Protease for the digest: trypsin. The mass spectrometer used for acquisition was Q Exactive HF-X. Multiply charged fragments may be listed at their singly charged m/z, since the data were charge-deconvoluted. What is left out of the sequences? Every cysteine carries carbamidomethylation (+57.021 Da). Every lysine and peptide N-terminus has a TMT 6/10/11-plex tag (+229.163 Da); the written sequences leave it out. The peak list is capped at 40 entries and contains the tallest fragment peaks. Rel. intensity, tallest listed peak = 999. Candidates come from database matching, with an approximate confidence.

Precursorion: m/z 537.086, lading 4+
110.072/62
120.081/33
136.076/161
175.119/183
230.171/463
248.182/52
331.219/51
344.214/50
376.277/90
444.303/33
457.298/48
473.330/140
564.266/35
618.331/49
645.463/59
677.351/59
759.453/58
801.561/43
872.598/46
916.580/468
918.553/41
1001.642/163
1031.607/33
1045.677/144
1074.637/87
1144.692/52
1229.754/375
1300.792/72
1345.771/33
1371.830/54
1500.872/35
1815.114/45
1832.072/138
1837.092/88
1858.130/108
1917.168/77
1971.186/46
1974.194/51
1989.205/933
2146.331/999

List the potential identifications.
TIKAELDAAEKLR
Reliability: very strong, 99%

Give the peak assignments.
175.119 y1; 645.463 y3; 916.580 y6; 1031.607 y7; 1144.692 y8; 1815.114 y12; 331.219 b1; 444.303 b2; 801.561 b3; 872.598 b4; 1001.642 b5; 1229.754 b7; 1300.792 b8; 1371.830 b9; 1500.872 b10; 1858.130 b11; 230.171 tag ion

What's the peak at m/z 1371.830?
The ion observed at m/z 1371.830 is b9. It represents the first 9 residues (TIKAELDAA), charge 1+.

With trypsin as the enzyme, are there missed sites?
2, on the C-terminal side of K3 and K11.

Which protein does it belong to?
Aspartyl/asparaginyl beta-hydroxylase (ASPH, Q12797), residues 340 to 352.